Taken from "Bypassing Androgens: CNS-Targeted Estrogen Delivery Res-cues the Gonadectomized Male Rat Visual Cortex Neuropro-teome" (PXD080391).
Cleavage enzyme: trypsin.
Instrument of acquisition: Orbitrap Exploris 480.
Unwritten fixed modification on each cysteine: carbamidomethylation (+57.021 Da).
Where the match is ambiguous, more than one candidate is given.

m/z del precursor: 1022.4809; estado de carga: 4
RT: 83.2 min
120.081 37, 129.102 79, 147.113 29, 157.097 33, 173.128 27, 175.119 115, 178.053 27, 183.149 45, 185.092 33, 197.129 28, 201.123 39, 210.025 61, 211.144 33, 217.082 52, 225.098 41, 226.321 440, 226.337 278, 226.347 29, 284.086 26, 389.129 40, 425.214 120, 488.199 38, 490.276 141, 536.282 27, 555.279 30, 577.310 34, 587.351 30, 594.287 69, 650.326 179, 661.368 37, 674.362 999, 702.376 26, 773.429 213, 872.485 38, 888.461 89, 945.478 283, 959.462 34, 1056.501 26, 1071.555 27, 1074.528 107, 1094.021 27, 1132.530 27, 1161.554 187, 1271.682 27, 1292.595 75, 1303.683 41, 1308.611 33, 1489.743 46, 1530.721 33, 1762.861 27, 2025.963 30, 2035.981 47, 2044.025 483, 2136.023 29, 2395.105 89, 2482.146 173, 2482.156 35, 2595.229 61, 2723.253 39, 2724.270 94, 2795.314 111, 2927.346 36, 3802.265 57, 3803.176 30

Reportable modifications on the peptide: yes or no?
None to report.

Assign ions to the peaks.
674.362 is y6, 945.478 is y9, 773.429 is y7, 1161.554 is y11, 650.326 is b6, 2482.146 is b24, 490.276 is y4, 425.214 is b4, 175.119 is y1, 2795.314 is b27, 1074.528 is y10, 2724.270 is b26, 888.461 is y8, 2395.105 is b23, 1292.595 is y12, 594.287 is int PPNLGD, 2595.229 is b25, 217.082 is int SE, 225.098 is int SH, 389.129 is int SEGD, 201.123 is b2, 120.081 is imm. F, 577.310 is y5, 185.092 is int SP, 157.097 is int SP-CO, 2136.023 is b20, 197.129 is int PV, 536.282 is b10(2+), 1071.555 is b10, 173.128 is a2, 1056.501 is y10-H2O

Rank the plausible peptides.
LSHSPQPPNLGDPVEHLSETSGDSLEAMSEGDVPSPFAR - 99%